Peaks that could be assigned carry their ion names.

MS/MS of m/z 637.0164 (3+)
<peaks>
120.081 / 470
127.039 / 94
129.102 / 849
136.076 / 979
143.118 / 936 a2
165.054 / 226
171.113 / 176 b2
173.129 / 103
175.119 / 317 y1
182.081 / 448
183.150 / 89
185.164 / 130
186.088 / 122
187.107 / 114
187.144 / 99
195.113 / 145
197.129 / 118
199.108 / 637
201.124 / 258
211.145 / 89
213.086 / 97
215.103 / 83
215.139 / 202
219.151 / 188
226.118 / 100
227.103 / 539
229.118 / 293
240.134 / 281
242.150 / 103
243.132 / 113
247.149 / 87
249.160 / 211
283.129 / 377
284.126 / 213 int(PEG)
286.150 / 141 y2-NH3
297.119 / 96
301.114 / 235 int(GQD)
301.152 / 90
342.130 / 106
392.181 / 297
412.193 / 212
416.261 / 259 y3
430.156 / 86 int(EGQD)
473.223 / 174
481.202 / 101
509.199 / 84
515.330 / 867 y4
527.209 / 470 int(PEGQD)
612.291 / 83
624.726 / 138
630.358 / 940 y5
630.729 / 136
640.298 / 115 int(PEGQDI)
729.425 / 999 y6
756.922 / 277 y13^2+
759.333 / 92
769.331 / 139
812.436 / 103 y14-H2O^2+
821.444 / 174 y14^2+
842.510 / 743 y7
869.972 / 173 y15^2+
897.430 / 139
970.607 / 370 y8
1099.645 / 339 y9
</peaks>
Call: GIPEGQDIEKLVDVIQR - very strong, 99%
Modified residues: none; Error: -2.2 ppm; Explained intensity: 45%; Bonds covered: 11 of 16; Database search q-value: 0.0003; Stretches of unproven order: G1-I2, G5-I8, I15-Q16

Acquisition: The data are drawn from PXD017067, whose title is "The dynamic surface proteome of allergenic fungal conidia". Sample conditions: organism: Alternaria alternata; material: resting conidia. Enzymatic digestion was performed using trypsin. Instrument used: Q Exactive.